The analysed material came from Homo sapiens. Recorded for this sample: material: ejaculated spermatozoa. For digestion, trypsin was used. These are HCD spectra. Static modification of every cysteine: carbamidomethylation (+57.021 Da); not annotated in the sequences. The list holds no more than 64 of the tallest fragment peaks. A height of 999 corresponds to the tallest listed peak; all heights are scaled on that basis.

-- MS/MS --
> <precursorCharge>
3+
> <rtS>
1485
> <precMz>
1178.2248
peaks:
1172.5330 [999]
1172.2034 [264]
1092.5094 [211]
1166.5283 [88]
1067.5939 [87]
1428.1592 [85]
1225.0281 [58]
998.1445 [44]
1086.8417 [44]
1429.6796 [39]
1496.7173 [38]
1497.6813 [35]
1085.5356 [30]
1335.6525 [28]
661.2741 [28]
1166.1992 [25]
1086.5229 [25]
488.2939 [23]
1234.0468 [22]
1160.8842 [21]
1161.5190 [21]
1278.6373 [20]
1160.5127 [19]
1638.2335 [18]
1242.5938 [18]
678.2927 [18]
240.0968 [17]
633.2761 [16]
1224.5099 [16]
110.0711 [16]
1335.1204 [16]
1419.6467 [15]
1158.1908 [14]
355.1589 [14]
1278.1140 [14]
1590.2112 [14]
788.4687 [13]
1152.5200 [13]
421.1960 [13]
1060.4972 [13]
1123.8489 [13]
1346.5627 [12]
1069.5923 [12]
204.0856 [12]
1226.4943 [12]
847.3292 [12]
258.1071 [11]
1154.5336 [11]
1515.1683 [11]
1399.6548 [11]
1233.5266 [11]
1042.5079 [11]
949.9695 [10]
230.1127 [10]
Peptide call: QEPWHGENAKGESGQSTNREQDLLSHEQKGR 90%
Elemental formula: C145H226N50O54 | Observed mass: 3531.653 Da
Peak labels: 110.0711 [Imm-H] | 230.1127 [a2] | 240.0968 [b2-H2O] | 258.1071 [b2] | 355.1589 [b3] | 421.1960 [int PWH] | 488.2939 [y4] | 661.2741 [b5-NH3] | 678.2927 [b5] | 847.3292 [b7-NH3] | 1067.5939 [y9] | 1085.5356 [y19^2+] | 1092.5094 [y29^3+] | 1160.5127 [b10-NH3] | 1161.5190 [b10-NH3 iso1] | 1172.2034 [prec-H2O^3+] | 1172.5330 [prec-NH3^3+] | 1224.5099 [b22-H2O^2+] | 1225.0281 [b22-NH3^2+] | 1233.5266 [b22^2+] | 1242.5938 [y22^2+] | 1278.1140 [y23^2+] | 1335.1204 [y24^2+] | 1346.5627 [b12-NH3] | 1399.6548 [y25^2+] | 1419.6467 [y26-NH3^2+] | 1428.1592 [y26^2+] | 1496.7173 [y27^2+]